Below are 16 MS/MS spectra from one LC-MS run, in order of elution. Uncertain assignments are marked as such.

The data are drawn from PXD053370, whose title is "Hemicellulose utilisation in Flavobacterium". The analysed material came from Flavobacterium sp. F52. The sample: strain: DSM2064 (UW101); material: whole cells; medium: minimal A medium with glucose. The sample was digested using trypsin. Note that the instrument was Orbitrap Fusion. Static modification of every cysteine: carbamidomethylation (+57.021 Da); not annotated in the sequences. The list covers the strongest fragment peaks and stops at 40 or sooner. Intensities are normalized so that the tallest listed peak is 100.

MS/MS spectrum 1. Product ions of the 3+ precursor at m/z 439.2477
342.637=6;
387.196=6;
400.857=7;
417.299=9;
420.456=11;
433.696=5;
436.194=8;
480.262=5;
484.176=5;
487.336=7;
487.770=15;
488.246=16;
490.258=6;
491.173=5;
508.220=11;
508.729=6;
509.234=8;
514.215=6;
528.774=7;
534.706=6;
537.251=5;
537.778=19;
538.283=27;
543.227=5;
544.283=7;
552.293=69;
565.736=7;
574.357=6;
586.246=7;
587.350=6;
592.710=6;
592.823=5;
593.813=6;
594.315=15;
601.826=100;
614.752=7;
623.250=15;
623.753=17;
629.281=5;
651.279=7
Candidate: LVEREDSAIRK
Confidence in the match: toss-up
Next best: IVEREDSAIRK - toss-up
Observed mass: 1314.721 Da
Peak identities, assuming the first: 487.336 (y4), 574.357 (y5), 487.770 (y8 2+), 552.293 (y9 2+), 601.826 (y10 2+), 592.823 (y10-H2O 2+)

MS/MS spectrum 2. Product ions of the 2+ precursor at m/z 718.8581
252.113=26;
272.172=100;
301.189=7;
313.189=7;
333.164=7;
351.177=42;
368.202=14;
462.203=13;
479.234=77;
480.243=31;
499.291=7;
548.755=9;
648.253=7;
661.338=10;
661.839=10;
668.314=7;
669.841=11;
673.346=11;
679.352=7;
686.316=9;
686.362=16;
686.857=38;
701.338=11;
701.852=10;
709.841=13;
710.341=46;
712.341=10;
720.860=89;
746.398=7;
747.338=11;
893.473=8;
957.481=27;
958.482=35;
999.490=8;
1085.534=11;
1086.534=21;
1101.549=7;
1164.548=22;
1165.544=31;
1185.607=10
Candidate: none found
Observed mass: 1435.702 Da
Part of the spectrum fits: NHVQPIGM[Oxidation]GVDPR, charge 2, m/z 718.35; its peaks: 272.172 (y2), 351.177 (b3), 479.234 (b4), 746.398 (b7), 957.481 (y9), 1085.534 (y10), 1164.548 (b11)

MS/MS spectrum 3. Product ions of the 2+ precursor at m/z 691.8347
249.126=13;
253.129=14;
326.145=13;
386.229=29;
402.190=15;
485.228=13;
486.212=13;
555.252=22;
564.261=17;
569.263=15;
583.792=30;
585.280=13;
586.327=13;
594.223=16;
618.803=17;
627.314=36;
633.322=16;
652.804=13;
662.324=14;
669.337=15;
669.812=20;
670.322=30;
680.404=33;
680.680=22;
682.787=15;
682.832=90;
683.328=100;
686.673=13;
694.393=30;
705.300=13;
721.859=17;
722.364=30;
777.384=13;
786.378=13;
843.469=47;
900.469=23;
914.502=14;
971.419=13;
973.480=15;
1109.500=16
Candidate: EFGYDLRPTER
Confidence in the match: long shot
Next best: none close
Observed mass: 1381.655 Da
Peak identities: 386.229 (y6 2+), 627.314 (y10 2+), 485.228 (y4-NH3), 618.803 (y10-NH3 2+), 594.223 (b5-H2O), 249.126 (a2), 682.832 (p-H2O 2+), 683.328 (p-NH3 2+)

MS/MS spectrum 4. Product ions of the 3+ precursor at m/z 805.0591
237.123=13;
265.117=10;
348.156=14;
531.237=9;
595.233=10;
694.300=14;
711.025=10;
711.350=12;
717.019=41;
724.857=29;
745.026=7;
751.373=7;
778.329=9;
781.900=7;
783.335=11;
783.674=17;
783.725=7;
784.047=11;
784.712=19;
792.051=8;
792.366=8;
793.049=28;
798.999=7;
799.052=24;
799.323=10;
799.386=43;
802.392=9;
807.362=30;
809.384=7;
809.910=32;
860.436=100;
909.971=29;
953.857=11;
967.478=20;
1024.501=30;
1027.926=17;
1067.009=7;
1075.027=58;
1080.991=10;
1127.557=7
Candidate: YTTNDVTGISEEQNKM[Oxidation]NIAIR
Confidence in the match: very likely
Next best: none close
Mods: oxidation on M16 | Observed mass: 2412.155 Da
Peak identities: 724.857 (y12 2+), 809.910 (y14 2+), 860.436 (y15 2+), 909.971 (y16 2+), 967.478 (y17 2+), 1024.501 (y18 2+), 1075.027 (y19 2+), 717.019 (y19 3+), 265.117 (b2), 595.233 (b5), 694.300 (b6), 348.156 (b3-H2O), 778.329 (b7-NH3), 237.123 (a2), 783.725 (p-CH4SO 3+), 799.052 (p-H2O 3+), 799.386 (p-NH3 3+)

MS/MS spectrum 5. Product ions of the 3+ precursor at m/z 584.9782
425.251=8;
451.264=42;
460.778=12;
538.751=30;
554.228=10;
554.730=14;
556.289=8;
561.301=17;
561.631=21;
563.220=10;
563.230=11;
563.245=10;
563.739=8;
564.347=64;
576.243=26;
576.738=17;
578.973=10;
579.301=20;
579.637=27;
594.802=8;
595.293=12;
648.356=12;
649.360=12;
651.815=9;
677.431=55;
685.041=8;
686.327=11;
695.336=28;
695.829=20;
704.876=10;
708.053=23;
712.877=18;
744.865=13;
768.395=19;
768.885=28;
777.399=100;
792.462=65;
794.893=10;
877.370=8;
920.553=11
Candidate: AKEENFNKDILYLR
Confidence in the match: near certain
Next best: none close
Mods: none | Observed mass: 1751.913 Da
Peak identities: 451.264 (y3), 564.347 (y4), 677.431 (y5), 792.462 (y6), 920.553 (y7), 460.778 (y7 2+), 648.356 (y10 2+), 712.877 (y11 2+), 777.399 (y12 2+), 561.301 (y13 3+), 538.751 (b9 2+), 595.293 (b10 2+), 768.395 (y12-H2O 2+), 768.885 (y12-NH3 2+), 578.973 (p-H2O 3+), 579.301 (p-NH3 3+), 561.631 (y13 3+ iso1), 579.637 (p-NH3 3+ iso1)

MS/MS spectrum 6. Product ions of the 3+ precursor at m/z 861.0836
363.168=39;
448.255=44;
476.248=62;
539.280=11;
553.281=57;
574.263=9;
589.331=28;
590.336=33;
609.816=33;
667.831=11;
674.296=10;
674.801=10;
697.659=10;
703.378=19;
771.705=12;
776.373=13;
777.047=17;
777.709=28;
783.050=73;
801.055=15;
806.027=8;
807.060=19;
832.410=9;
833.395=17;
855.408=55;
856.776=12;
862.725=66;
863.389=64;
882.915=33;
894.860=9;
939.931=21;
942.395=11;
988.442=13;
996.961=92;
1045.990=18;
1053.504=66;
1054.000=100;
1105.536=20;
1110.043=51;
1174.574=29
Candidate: YAQILNNTNTDDIPSPEKEYQK
Confidence in the match: very likely
Next best: none close
Mods: none | Observed mass: 2580.229 Da
Peak identities: 1105.536 (y9), 553.281 (y9 2+), 609.816 (y10 2+), 832.410 (y14 2+), 882.915 (y15 2+), 939.931 (y16 2+), 996.961 (y17 2+), 1053.504 (y18 2+), 1110.043 (y19 2+), 783.050 (y20 3+), 363.168 (b3), 476.248 (b4), 589.331 (b5), 703.378 (b6), 988.442 (y17-NH3 2+), 448.255 (a4), 855.408 (p-NH3 3+), 539.280 (internal PSPEK), 1054.000 (y18 2+ iso1)

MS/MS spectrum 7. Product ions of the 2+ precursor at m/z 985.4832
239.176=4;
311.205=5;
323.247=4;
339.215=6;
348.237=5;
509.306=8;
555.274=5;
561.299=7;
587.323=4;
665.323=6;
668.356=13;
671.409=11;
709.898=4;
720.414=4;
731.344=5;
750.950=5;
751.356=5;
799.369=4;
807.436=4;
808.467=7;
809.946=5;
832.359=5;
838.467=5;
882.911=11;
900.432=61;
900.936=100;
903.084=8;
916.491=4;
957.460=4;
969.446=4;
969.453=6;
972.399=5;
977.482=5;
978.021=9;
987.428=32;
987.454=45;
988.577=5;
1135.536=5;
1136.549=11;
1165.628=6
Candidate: GIPQIYYGSEIGMGGDKGK
Confidence in the match: toss-up
Next best: none close
Observed mass: 1968.952 Da
Peak identities: 561.299 (y6), 1135.536 (y12), 900.432 (y17 2+), 509.306 (b5), 900.936 (y17 2+ iso1)

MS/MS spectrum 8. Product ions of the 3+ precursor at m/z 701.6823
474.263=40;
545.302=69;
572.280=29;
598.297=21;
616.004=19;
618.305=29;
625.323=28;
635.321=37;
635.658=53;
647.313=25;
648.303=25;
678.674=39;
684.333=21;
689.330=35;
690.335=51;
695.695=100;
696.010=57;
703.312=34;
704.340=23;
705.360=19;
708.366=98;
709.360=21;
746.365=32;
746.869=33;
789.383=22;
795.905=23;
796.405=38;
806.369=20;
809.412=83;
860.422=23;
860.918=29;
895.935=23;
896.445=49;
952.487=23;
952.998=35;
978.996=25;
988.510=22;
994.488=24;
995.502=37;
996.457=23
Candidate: unidentified
Observed mass: 2102.025 Da

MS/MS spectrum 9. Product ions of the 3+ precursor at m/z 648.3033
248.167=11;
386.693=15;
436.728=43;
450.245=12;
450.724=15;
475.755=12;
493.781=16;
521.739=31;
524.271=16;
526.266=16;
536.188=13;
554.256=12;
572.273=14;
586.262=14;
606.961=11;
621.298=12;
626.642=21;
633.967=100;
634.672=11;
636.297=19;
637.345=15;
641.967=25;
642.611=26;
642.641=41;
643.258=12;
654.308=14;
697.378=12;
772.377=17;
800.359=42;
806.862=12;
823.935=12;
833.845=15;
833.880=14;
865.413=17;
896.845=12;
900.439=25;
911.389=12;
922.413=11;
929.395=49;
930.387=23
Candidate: TQDKDALGALEM[Oxidation]EFETK picked at isotope +1
Confidence in the match: long shot
Next best: QNETEIGKIM[Oxidation]SQYEEK - long shot
Observed mass: 1941.888 Da (M+1 peak)
Peak identities, assuming the first: 524.271 (y4), 800.359 (y6), 929.395 (y7), 521.739 (y8 2+), 772.377 (b7), 386.693 (b7 2+), 900.439 (b9), 450.724 (b9 2+), 636.297 (y5-NH3), 911.389 (y7-H2O), 626.642 (p-CH4SO 3+), 641.967 (p-H2O 3+)

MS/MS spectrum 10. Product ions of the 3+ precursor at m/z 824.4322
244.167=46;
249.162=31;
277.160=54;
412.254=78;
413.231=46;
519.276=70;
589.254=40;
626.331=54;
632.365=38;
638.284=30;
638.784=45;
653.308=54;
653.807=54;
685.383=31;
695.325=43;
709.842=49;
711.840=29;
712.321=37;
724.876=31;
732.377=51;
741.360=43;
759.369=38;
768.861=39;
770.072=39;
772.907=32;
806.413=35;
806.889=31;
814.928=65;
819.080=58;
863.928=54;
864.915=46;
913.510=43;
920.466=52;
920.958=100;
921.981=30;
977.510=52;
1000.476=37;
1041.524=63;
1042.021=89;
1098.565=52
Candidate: YLIELINSKAEIDDIDHLSNR
Confidence in the match: very likely
Next best: none close
Mods: none | Observed mass: 2470.275 Da
Peak identities: 626.331 (y5), 741.360 (y6), 806.889 (y14 2+), 863.928 (y15 2+), 920.466 (y16 2+), 1041.524 (y18 2+), 732.377 (y19 3+), 770.072 (y20 3+), 519.276 (b4), 632.365 (b5), 685.383 (b12-H2O 2+), 249.162 (a2), 1042.021 (y18 2+ iso1)

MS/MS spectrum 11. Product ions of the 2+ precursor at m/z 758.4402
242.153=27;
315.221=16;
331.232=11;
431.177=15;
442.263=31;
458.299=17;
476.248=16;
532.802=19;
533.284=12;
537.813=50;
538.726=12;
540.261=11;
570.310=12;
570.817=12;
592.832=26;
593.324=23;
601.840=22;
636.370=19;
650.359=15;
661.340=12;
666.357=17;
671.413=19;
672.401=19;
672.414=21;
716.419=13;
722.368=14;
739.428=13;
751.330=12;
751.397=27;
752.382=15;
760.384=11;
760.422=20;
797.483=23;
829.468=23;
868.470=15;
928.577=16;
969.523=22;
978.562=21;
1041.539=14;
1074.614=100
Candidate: TVLQPLIDFIQTK
Confidence in the match: very likely
Next best: none close
Mods: none | Observed mass: 1514.866 Da
Peak identities: 636.370 (y5), 751.397 (y6), 1074.614 (y9), 537.813 (y9 2+), 601.840 (y10 2+), 442.263 (b4), 592.832 (y10-H2O 2+), 593.324 (y10-NH3 2+)

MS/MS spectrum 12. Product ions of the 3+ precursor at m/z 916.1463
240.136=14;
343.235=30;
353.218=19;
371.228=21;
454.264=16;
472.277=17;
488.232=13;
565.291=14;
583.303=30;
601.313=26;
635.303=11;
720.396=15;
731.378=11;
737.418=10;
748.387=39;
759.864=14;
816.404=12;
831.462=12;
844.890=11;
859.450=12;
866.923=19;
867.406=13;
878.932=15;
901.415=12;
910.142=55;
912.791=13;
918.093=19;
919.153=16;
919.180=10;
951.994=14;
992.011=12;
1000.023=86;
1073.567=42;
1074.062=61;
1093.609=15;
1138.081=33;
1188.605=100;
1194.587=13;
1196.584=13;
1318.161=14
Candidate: LGSITEFPENWDKNTVTNLLDLVK
Confidence in the match: very likely
Next best: none close
Mods: none | Observed mass: 2745.417 Da
Peak identities: 1000.023 (y17 2+), 1073.567 (y18 2+), 1138.081 (y19 2+), 1188.605 (y20 2+), 859.450 (y22 3+), 371.228 (b4), 472.277 (b5), 601.313 (b6), 748.387 (b7), 816.404 (b14 2+), 866.923 (b15 2+), 1194.587 (b21 2+), 240.136 (b3-H2O), 353.218 (b4-H2O), 454.264 (b5-H2O), 583.303 (b6-H2O), 343.235 (a4), 720.396 (a7), 910.142 (p-H2O 3+), 1074.062 (y18 2+ iso1)

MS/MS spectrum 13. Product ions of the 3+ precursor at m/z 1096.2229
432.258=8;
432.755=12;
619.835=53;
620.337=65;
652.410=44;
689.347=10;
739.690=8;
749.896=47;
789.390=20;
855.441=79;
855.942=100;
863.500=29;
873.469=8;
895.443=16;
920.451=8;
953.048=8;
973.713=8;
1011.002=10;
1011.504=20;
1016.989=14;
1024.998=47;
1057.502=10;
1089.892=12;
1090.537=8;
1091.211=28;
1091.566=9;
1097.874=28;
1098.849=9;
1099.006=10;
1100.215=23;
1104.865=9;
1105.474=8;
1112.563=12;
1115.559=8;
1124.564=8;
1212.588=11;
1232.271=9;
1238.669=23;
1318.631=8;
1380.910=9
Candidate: ALDFLEGLKGEGFAEPNPYPMFPNPPGLLR
Confidence in the match: toss-up
Next best: none close
Observed mass: 3285.647 Da
Peak identities: 652.410 (y6), 863.500 (y8), 432.258 (y8 2+), 1238.669 (y11), 619.835 (y11 2+), 749.896 (y13 2+), 855.441 (y15 2+), 689.347 (b6), 789.390 (b15 2+), 1024.998 (b19 2+), 1212.588 (b22 2+), 1090.537 (p-NH3 3+), 620.337 (y11 2+ iso1), 855.942 (y15 2+ iso1)

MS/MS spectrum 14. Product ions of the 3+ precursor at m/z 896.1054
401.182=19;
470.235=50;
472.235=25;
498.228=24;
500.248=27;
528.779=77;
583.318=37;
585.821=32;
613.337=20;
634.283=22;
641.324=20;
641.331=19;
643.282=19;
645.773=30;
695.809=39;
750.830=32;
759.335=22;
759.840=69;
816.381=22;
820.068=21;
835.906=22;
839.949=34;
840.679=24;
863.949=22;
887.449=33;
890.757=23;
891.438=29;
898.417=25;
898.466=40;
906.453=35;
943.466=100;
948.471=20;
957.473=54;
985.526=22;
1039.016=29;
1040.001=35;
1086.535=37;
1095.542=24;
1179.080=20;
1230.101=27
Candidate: DITWDMIHYDVQLIGGM[Oxidation]VLHEGK
Confidence in the match: very likely
Next best: none close
Mods: oxidation on M17 | Observed mass: 2685.294 Da
Peak identities: 470.235 (y4), 583.318 (y5), 943.466 (y9), 472.235 (y9 2+), 528.779 (y10 2+), 906.453 (y16 2+), 1179.080 (y20 2+), 820.068 (y21 3+), 645.773 (b10 2+), 759.335 (b12 2+), 498.228 (b4-H2O), 750.830 (b12-NH3 2+)

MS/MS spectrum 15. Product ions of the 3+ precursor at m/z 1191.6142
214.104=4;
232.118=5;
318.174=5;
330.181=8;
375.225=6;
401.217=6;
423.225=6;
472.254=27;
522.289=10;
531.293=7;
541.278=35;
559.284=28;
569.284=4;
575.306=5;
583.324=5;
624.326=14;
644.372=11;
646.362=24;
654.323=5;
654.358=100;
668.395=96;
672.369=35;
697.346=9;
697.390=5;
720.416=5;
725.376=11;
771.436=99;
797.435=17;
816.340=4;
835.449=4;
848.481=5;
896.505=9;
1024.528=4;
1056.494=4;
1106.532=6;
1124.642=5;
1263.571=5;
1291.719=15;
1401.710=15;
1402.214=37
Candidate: unknown
Observed mass: 3571.821 Da

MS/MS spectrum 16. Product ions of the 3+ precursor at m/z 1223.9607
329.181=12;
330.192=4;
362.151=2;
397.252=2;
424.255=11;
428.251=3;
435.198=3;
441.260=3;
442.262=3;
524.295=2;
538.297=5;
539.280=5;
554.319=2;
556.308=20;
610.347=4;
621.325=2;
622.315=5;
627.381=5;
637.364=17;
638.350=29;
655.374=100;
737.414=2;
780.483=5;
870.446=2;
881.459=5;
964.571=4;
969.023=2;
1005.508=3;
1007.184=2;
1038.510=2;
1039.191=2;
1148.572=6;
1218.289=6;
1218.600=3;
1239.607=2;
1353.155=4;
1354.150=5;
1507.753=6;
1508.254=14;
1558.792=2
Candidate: no confident match
Observed mass: 3668.860 Da